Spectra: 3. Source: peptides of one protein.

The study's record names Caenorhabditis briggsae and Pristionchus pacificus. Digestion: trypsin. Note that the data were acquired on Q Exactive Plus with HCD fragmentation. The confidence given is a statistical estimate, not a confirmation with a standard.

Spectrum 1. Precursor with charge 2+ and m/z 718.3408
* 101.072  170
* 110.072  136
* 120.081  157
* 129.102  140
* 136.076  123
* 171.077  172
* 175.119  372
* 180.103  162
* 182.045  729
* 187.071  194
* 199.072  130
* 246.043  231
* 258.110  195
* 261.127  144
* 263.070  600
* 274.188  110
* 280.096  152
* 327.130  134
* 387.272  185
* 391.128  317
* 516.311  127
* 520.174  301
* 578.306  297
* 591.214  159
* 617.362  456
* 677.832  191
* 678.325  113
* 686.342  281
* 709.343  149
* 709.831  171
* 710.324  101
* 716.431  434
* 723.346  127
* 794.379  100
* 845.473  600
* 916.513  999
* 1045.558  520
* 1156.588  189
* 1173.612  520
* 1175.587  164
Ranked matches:
1. DM(+15.99)QEAEVTELVR (99%)
Fragment ions: 916.513: y8, 263.070: b2, 845.473: y7, 1045.558: y9, 1173.612: y10, 617.362: y5, 716.431: y6, 175.119: y1, 391.128: b3, 520.174: b4, 578.306: y10-H2O++, 686.342: parent-CH4SO++, 258.110: int. QE, 1156.588: y10-NH3, 387.272: y3, 709.831: parent-NH3++, 101.072: imm Q, 591.214: b5, 709.343: parent-H2O++, 327.130: b3-CH4SO, 199.072: b2-CH4SO, 516.311: y4, 274.188: y2

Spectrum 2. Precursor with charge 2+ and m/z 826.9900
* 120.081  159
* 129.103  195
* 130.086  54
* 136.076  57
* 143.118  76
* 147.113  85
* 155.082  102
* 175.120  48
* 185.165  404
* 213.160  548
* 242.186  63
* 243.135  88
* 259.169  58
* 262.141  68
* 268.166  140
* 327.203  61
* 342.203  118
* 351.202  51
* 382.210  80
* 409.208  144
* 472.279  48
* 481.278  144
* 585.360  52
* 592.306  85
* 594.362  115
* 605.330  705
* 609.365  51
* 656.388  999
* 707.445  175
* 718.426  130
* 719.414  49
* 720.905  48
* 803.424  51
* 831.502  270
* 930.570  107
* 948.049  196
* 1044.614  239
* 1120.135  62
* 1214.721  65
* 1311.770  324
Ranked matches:
1. VLEPGINVLIPVFDK (99%)
Fragment ions: 656.388: y12++, 605.330: y5, 213.160: b2, 185.165: a2, 1311.770: y12, 831.502: y7, 1044.614: y9, 129.103: y1-H2O, 120.081: imm F, 481.278: int. PGINV, 409.208: y3, 268.166: int. PGI, 718.426: y6, 342.203: b3, 594.362: int. PGINVL, 930.570: y8, 155.082: int. PG, 243.135: int. LE, 147.113: y1, 382.210: int. PGIN, 262.141: y2, 1214.721: y11, 327.203: int. INV, 130.086: y1-NH3, 609.365: b6, 720.905: y13++

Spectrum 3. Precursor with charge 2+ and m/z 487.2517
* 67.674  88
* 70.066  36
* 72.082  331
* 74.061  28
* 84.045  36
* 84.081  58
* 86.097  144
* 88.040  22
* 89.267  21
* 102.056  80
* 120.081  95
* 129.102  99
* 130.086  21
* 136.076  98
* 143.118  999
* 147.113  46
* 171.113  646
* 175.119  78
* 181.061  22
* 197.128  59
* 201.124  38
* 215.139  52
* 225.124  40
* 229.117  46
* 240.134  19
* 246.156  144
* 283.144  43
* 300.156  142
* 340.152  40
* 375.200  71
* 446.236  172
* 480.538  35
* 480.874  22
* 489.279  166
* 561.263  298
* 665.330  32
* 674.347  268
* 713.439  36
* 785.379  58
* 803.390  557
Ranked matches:
1. AVELDAEAR (99%)
Fragment ions: 143.118: a2, 171.113: b2, 803.390: y7, 72.082: imm V, 561.263: y5, 674.347: y6, 446.236: y4, 86.097: imm L/I, 246.156: y2, 300.156: b3, 102.056: imm E, 175.119: y1, 375.200: y3, 785.379: y7-H2O, 229.117: int. VE, 201.124: int. VE-CO, 84.045: imm E-H2O, 88.040: imm D

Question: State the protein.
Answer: Stl-1 (WBGene00096037, A0A2A6BW38, Pristionchus pacificus).

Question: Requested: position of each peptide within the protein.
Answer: DMQEAEVTELVR (452-463), VLEPGINVLIPVFDK (553-567), AVELDAEAR (741-749).

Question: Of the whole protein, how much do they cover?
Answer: The peptides cover 36 of the 818 residues, i.e. 4%.